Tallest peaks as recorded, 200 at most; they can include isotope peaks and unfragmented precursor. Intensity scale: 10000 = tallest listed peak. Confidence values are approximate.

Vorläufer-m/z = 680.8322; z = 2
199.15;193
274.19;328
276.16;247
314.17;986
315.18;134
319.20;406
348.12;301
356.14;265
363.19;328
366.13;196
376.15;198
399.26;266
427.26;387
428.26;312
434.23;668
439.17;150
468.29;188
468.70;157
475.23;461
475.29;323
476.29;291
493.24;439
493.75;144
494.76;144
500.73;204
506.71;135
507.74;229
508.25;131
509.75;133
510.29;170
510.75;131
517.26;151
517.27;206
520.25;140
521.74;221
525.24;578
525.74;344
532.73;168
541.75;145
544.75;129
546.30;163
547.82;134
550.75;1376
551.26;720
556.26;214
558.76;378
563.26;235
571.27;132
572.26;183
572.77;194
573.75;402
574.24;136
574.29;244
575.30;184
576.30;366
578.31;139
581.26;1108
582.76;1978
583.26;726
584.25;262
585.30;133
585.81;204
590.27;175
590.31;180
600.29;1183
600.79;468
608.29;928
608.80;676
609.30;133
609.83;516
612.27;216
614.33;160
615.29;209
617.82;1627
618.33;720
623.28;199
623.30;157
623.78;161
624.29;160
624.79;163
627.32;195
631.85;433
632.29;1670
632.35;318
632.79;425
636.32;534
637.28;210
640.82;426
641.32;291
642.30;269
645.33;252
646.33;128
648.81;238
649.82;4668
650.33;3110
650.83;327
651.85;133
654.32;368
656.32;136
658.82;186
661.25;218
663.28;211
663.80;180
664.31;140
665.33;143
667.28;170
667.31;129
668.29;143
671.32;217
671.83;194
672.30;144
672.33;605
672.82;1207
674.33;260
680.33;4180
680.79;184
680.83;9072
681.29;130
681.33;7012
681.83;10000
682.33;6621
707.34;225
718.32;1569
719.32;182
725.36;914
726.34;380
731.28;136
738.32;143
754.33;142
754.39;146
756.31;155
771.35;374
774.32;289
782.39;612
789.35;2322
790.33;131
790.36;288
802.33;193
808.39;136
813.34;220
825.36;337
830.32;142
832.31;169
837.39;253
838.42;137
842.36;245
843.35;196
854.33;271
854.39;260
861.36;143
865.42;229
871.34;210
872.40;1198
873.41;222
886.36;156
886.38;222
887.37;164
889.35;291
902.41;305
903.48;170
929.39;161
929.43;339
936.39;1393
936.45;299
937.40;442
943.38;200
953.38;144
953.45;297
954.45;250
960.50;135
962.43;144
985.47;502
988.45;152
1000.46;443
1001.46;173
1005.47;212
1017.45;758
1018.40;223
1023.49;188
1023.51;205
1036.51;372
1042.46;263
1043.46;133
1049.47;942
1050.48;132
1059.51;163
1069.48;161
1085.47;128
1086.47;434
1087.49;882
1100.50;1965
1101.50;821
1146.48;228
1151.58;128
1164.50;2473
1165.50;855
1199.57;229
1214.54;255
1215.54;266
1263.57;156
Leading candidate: LPC[Propionamide]RDDDGVTAK
Match confidence: very likely, 90%
Modified residues: propionamide on C3
Elemental formula: C55H93N17O21S
Theoretical neutral mass: 1359.6453 Da
Matched intensity: 33%
Bond coverage: 8 of 11
Organism: Homo sapiens
Peak labels: 319.20 y3, 475.29 y5, 521.74 b9^2, 563.26 b10-H2O^2, 572.26 b10^2, 572.77 b10^2 13C, 590.31 y6, 615.29 y11-H2O^2, 624.29 y11^2, 624.79 y11^2 13C, 656.32 b5, 672.33 p-NH3^2, 680.83 p^2, 681.33 p^2 13C, 681.83 p^2 13C2, 682.33 p^2 13C3, 754.33 b6-NH3, 771.35 b6, 886.38 b7, 887.37 b7 13C, 943.38 b8, 1042.46 b9, 1043.46 b9 13C, 1214.54 b11, 1215.54 b11 13C
Likely interfering peptide: VVDLM[Oxidation]AHM[Oxidation]ASKE/2 at m/z 681.82, with 199.15 b2, 276.16 y2, 314.17 b3, 363.19 y3, 434.23 y4, 574.29 b5, 581.26 y5, 645.33 b6, 718.32 y6, 782.39 b7, 789.35 y7, 929.43 b8, 1000.46 b9, 1263.57 y11

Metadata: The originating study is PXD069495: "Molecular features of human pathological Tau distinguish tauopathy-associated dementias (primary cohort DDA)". Sample organism: Homo sapiens. Conditions of this sample: material: cerebral cortex; clinical group: chronic traumatic encephalopathy; extract: sarkosyl-insoluble fraction. Cleavage enzyme: trypsin. Analysis was carried out on timsTOF Pro.